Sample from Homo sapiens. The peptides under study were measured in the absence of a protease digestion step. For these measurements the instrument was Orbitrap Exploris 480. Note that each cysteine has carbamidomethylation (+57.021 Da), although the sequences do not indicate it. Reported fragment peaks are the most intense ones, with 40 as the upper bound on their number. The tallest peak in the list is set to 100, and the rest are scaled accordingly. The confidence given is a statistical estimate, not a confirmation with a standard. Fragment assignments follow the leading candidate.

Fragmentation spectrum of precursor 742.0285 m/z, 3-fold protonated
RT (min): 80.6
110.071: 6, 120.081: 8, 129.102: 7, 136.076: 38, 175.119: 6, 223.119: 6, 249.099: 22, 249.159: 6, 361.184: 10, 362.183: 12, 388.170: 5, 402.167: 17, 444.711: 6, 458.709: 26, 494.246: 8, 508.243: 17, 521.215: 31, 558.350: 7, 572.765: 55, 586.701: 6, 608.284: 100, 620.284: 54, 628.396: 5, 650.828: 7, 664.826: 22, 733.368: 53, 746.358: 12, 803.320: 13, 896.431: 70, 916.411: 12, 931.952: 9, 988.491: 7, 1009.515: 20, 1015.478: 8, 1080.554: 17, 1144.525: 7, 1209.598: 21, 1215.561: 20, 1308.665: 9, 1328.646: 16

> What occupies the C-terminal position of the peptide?
R, that is, arginine.

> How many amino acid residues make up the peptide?
19 amino acid residues.

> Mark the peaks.
175.119,y1 +R
361.184,y3 +GE
521.215,y4 +C
620.284,y5 +V
733.368,y6 +L
896.431,y7 +Y
1009.515,y8 +L
1080.554,y9 +A
1209.598,y10 +E
1308.665,y11 +V
931.952,y16 2+
988.491,y17 2+ +L
249.099,b2 +(pyro)-QH
362.183,b3 +L
803.320,b7
402.167,b7 2+
916.411,b8 +L
458.709,b8 2+
1015.478,b9 +V
508.243,b9 2+
1144.525,b10 +E
572.765,b10 2+
1215.561,b11 +A
608.284,b11 2+
1328.646,b12 +L
664.826,b12 2+
746.358,b13 2+ +Y
110.071,imm(H)
136.076,imm(Y)

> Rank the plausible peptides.
(pyro)-QHLCGSHLVEALYLVCGER, almost certain